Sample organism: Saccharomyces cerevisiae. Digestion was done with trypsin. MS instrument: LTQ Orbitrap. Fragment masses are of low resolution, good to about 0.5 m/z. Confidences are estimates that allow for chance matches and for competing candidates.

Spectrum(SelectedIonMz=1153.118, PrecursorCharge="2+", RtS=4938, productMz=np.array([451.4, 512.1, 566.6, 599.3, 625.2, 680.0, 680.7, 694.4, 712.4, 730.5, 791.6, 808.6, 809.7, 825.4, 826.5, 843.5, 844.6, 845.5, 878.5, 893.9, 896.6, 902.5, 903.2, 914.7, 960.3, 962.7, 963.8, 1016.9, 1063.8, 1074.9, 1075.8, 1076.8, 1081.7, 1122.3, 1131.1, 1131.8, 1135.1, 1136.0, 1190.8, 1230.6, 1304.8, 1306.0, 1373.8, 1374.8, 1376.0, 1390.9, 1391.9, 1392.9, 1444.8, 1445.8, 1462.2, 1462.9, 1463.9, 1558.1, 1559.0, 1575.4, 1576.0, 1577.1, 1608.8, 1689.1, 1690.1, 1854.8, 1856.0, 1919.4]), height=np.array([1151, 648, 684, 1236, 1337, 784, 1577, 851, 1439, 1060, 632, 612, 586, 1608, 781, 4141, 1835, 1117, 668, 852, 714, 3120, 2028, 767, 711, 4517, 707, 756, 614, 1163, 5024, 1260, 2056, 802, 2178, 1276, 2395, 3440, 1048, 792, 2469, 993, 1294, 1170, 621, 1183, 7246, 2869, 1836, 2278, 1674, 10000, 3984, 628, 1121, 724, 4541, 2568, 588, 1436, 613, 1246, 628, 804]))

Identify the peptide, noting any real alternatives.
SSVIDDIIASNDILYNDK(+6)LGK(+6)
Match probability: 99%
Alternatives: none found

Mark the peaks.
962.7 [y8] | 1075.8 [y9] | 1190.8 [y10] | 1304.8 [y11] | 1391.9 [y12] | 1462.9 [y13] | 1576.0 [y14] | 1689.1 [y15] | 902.5 [y16²⁺] | 960.3 [y17²⁺] | 1016.9 [y18²⁺] | 730.5 [b7] | 843.5 [b8] | 914.7 [b9] | 1230.6 [b12] | 1373.8 [y12-H2O] | 1444.8 [y13-H2O] | 1445.8 [y13-NH3] | 1558.1 [y14-H2O] | 1559.0 [y14-NH3] | 599.3 [b6-H2O] | 712.4 [b7-H2O] | 896.6 [b9-H2O] | 844.6 [b8 isotope] | 963.8 [y8 isotope] | 1076.8 [y9 isotope] | 1306.0 [y11 isotope] | 1392.9 [y12 isotope] | 1463.9 [y13 isotope] | 1577.1 [y14 isotope] | 1690.1 [y15 isotope]